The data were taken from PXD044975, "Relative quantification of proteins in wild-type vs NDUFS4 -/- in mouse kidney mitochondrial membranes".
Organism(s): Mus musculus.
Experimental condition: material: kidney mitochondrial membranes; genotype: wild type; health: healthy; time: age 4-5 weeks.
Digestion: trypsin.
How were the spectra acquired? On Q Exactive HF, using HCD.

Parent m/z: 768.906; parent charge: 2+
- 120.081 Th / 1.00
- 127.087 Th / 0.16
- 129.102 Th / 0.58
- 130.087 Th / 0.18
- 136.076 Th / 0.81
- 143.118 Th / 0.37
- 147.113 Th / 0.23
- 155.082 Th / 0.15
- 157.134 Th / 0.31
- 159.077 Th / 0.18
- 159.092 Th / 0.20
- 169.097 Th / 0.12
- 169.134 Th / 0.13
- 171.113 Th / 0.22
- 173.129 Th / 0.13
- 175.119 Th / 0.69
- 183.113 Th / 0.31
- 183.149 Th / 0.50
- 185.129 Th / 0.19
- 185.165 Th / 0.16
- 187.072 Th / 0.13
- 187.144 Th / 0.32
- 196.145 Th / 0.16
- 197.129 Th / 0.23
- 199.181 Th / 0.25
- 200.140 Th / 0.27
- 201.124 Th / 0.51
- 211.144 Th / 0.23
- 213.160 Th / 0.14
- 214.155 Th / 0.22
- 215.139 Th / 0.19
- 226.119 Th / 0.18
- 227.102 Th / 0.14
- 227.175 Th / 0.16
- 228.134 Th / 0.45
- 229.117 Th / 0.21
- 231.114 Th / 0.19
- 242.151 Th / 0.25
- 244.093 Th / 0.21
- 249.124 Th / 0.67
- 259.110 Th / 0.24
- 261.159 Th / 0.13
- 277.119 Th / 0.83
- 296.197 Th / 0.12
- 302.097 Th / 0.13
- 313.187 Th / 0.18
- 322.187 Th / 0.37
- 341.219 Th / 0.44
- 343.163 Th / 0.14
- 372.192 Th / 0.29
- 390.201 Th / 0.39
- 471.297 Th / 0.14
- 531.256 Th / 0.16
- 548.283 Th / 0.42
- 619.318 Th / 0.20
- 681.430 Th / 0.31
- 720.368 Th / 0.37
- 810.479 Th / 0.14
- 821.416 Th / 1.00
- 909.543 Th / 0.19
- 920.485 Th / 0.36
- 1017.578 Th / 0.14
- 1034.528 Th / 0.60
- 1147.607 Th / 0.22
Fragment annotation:
* 175.12 = y1 +R
* 322.19 = y2 +F
* 548.28 = y4 +PE
* 619.32 = y5 +A
* 720.37 = y6 +T
* 821.42 = y7 +T
* 920.49 = y8 +V
* 1034.53 = y9 +N
* 1147.61 = y10 +L
* 277.12 = b2 +EF
* 390.20 = b3 +L
* 531.26 = y4-NH3
* 259.11 = b2-H2O
* 372.19 = b3-H2O
* 249.12 = a2
* 169.10 = int. AP
* 173.13 = int. VT-CO
* 183.11 = int. VT-H2O
* 199.18 = int. LL-CO
* 200.14 = int. LN-CO
* 201.12 = int. VT
* 227.10 = int. PE
* 227.18 = int. LL
* 228.13 = int. LN
* 261.16 = int. FL
* 341.22 = int. LLN
* 120.08 = imm F
Top hit: EFLLNVTTAPEFR (0.99)
Chemical formula: C71H109N17O21
Explained intensity: 56%
Bonds covered: 10 of 12
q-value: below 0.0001
Precursor neutral mass: 1535.797 Da
Peptide ends: one end was not made by the enzyme
Order not shown by the fragments: E1-F2, P10-E11